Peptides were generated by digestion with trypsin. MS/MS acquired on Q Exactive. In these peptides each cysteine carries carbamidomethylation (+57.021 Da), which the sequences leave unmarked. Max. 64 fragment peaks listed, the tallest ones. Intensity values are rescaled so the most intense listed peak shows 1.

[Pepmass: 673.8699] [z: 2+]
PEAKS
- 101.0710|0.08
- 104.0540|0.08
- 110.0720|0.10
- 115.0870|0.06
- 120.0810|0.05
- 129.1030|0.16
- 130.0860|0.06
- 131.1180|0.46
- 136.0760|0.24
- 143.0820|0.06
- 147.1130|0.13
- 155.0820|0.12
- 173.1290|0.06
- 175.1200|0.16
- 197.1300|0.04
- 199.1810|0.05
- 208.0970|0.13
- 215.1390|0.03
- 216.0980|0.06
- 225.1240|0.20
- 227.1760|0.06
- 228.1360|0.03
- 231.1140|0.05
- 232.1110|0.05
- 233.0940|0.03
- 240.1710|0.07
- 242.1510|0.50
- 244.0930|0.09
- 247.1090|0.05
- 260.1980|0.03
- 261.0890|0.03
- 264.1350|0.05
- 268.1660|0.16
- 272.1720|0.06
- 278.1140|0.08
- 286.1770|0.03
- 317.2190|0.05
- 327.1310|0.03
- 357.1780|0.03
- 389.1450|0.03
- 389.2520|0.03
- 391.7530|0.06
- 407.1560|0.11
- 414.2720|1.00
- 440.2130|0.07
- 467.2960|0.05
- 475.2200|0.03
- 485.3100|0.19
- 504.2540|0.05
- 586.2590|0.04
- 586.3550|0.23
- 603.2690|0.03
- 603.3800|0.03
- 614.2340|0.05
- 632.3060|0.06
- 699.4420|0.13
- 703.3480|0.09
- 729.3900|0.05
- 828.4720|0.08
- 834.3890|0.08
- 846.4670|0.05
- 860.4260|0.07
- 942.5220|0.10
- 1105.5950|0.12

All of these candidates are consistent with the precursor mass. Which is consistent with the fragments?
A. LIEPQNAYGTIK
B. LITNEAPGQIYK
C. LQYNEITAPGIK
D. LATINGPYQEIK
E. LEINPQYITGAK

Which one? C, LQYNEITAPGIK. Matching the b and y ions to the spectrum gives 3 for A, 2 for B, 10 for C, 3 for D and 1 for E.

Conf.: near certain
Marked peaks: 414.2720 = y4, 242.1510 = b2, 136.0760 = immonium Y, 586.3550 = y6, 225.1240 = b2-NH3, 485.3100 = y5, 129.1030 = y1-H2O, 268.1660 = internal PGI, 699.4420 = y7, 147.1130 = y1, 1105.5950 = y10, 155.0820 = internal PG, 407.1560 = internal YNE, 942.5220 = y9, 244.0930 = internal NE, 278.1140 = internal YN, 101.0710 = immonium Q, 130.0860 = y1-NH3, 216.0980 = internal NE-CO, 317.2190 = y3, 197.1300 = internal IT-H2O, 357.1780 = internal NEI, 389.1450 = internal YNE-H2O, 215.1390 = internal IT, 286.1770 = internal ITA, 260.1980 = y2